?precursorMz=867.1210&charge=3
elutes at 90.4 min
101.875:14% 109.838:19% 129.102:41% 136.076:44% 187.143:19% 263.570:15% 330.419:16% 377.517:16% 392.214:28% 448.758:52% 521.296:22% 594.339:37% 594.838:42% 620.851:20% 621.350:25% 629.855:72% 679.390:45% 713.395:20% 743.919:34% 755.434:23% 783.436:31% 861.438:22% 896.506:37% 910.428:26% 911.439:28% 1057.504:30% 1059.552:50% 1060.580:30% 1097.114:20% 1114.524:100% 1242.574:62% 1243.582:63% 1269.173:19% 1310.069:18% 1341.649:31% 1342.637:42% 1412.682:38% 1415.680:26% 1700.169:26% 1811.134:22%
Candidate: RLNHYVLYKAVQGFFTSNNATR, 90%
Mods: none | Molecular formula: C118H179N35O32 | Calculated mass: 2598.3455 Da | Error: -1.7 ppm | Backbone bonds with an ion: 10 of 21 | Neutral mass: 2598.341 Da | Residues the ladder does not order: R1-H4, Y5-V6, F15-R22
Fragment annotation: {"y8": 910.428, "y9": 1057.504, "y10": 1114.524, "y11": 1242.574, "y12": 1341.649, "y13": 1412.682, "b4": 521.296, "b6": 783.436, "b6^2": 392.214, "b7": 896.506, "b7^2": 448.758, "b8": 1059.552, "b9^2": 594.339, "b10^2": 629.855, "b11^2": 679.390, "b10-18^2": 620.851, "b10-17^2": 621.350, "a6": 755.434, "precursor-17^3": 861.438, "imm. Y": 136.076, "b9^2 13C": 594.838, "y8 13C": 911.439, "y11 13C": 1243.582}

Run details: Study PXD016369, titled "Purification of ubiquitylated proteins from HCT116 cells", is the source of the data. This one is from Homo sapiens. The study asks which proteins become ubiquitylated when human colon carcinoma cells are exposed to hyperosmotic stress. HCT116 cells were treated with 0.2 M sucrose for 0, 15 or 30 min in two biological replicate experiments, and di-Gly (ubiquitin remnant) peptides were profiled label-free. Sample details: strain: HCT116; material: cells; health: colon carcinoma; treatment: untreated; dose: 0 M; time: 0 min; extract: di-Gly peptide enrichment of TUBE-captured ubiquitylated proteins. Cleaved with trypsin. The peptides were measured on Q Exactive.